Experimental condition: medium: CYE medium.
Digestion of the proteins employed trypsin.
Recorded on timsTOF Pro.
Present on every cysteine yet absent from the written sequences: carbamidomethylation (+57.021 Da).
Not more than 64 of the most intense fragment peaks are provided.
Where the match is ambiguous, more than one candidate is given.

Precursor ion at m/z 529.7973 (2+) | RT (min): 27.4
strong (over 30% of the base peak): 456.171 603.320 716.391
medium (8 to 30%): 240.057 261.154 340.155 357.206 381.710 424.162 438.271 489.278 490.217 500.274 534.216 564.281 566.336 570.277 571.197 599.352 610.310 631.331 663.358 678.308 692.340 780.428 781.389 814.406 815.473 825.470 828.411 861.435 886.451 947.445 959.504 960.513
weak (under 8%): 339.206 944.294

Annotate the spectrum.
[(261.15, "y2"), (438.27, "b5-H2O"), (490.22, "y4"), (603.32, "y5"), (716.39, "y6"), (780.43, "b8-H2O"), (815.47, "y7"), (959.50, "y9"), (960.51, "y9 M+1")]

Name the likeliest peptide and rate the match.
VGSVILNDNK
Confidence: 0.99

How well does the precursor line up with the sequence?
m/z (calc) = 529.7957; error = +3.1 ppm.

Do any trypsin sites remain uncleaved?
No site was missed.

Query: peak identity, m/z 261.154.
The peak at m/z 261.154 comes from y2, that is, the last 2 residues (NK), charge 1+.

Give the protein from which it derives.
Outer membrane receptor for ferrienterochelin and colicins (SAMN05444388_103236, A0A1M5KW87), residues 86 to 95.